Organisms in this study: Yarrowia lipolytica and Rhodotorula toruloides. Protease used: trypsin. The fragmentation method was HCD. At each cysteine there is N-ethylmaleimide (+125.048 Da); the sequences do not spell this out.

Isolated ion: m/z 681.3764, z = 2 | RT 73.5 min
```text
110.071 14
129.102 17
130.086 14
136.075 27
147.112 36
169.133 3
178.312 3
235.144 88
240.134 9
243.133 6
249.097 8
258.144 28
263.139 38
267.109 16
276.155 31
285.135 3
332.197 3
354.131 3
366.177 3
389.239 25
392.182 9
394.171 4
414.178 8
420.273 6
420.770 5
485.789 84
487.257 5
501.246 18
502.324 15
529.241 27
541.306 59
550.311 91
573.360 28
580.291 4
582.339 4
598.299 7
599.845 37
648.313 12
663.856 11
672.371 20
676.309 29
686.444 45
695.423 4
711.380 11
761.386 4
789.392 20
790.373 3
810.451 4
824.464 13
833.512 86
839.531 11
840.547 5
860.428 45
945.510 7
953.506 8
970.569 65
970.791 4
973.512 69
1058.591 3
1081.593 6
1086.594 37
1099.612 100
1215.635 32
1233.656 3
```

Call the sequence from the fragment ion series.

The precursor m/z of 681.3764 at charge 2+ translates to a neutral mass of 1360.738 Da.

y ions, from the C-terminus, starting at water plus a proton (19.018):
y1 147.112: +128.094 = K
y2 276.155: +129.043 = E
y3 389.239: +113.084 = L/I
y4 502.324: +113.085 = L/I
y5 573.360: +71.036 = A
y6 686.444: +113.084 = L/I
y7 833.512: +147.068 = F
y8 970.569: +137.057 = H
y9 1099.612: +129.043 = E
How far from the last y ion to MH+? 262.13 = a gap, perhaps V + Y

b ladder, read from the N-terminal end, beginning with a proton (1.007):
b2 263.139: +262.132 = a gap, perhaps V + Y
b3 392.182: +129.043 = E
b4 529.241: +137.059 = H
b5 676.309: +147.068 = F
b6 789.392: +113.083 = L/I
b7 860.428: +71.036 = A
b8 973.512: +113.084 = L/I
b9 1086.594: +113.082 = L/I
b10 1215.635: +129.041 = E
Last b ion to MH+ minus water: 128.10 = K

From these steps alone: [262.132]EHFLALLEK. Any L could be I.

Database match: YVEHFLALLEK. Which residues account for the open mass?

YV accounts for the 262.132 gap (calc. 262.132).
Peptide mass: 1360.739 Da (calculated).

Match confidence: secure
Interpreted peaks: 147.112 = y1 | 276.155 = y2 | 389.239 = y3 | 502.324 = y4 | 573.360 = y5 | 686.444 = y6 | 833.512 = y7 | 970.569 = y8 | 485.789 = y8 2+ | 1099.612 = y9 | 550.311 = y9 2+ | 599.845 = y10 2+ | 263.139 = b2 | 392.182 = b3 | 529.241 = b4 | 676.309 = b5 | 789.392 = b6 | 860.428 = b7 | 973.512 = b8 | 487.257 = b8 2+ | 1086.594 = b9 | 1215.635 = b10 | 129.102 = y1-H2O | 130.086 = y1-NH3 | 258.144 = y2-H2O | 1081.593 = y9-H2O | 541.306 = y9-H2O 2+ | 235.144 = a2 | 501.246 = a4 | 648.313 = a5 | 672.371 = prec-H2O 2+ | 243.133 = internal-LE | 249.097 = internal-EH-H2O | 267.109 = internal-EH | 285.135 = internal-HF | 332.197 = internal-FLA | 366.177 = internal-VEH | 414.178 = internal-EHF | 110.071 = immonium H | 136.075 = immonium Y